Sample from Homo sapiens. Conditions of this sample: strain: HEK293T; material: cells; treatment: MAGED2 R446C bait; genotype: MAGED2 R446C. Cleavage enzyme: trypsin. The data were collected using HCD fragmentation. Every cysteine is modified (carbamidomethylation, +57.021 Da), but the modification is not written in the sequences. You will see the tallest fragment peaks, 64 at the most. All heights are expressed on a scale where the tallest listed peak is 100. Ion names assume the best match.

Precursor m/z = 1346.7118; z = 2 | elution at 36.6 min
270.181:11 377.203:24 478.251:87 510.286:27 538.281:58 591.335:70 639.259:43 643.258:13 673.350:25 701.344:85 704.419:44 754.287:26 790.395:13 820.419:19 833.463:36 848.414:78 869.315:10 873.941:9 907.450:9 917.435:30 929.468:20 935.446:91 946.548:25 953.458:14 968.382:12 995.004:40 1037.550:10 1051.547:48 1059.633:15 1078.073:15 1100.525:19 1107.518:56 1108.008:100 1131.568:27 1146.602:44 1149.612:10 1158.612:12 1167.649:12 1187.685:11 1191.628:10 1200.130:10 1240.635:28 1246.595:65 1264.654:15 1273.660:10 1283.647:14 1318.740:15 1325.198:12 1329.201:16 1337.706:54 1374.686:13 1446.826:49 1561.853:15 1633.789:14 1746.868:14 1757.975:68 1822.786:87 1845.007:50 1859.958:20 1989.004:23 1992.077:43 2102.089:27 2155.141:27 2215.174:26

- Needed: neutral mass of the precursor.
  The neutral mass is 2691.409 Da, from (m/z − 1.00728) × 2.

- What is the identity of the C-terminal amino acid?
  Lysine (K)

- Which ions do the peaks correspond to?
  377.203 y3; 478.251 y4; 591.335 y5; 704.419 y6; 833.463 y7; 946.548 y8; 1059.633 y9; 1187.685 y10; 1318.740 y11; 1446.826 y12; 1561.853 y13; 1757.975 y15; 1845.007 y16; 1992.077 y17; 2155.141 y18; 1078.073 y18++; 1146.602 y19++; 1240.635 y21++; 270.181 b3; 538.281 b5; 701.344 b6; 848.414 b7; 935.446 b8; 1131.568 b10; 1246.595 b11; 1374.686 b12; 1633.789 b14; 1746.868 b15; 873.941 b15++; 1859.958 b16; 1989.004 b17; 995.004 b17++; 2102.089 b18; 1051.547 b18++; 2215.174 b19; 1158.612 b20++; 1273.660 b22++; 917.435 b8-H2O; 1149.612 b20-H2O++; 1200.130 b21-H2O++; 1264.654 b22-H2O++; 510.286 a5; 673.350 a6; 820.419 a7; 907.450 a8; 1337.706 precursor-H2O++

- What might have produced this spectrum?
  VIGMHYFSPVDKMQLLEIITTEK (99%)

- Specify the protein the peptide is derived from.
  Trifunctional enzyme subunit alpha, mitochondrial (HADHA, P40939), residues 494 to 516.

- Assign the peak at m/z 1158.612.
  The peak at m/z 1158.612 is the ion b20++, which here means the first 20 residues (VIGMHYFSPVDKMQLLEIIT), charge 2+.

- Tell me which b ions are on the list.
  b3, b5, b6, b7, b8, b10, b11, b12, b14, b15, b16, b17, b18, b19, b20 and b22.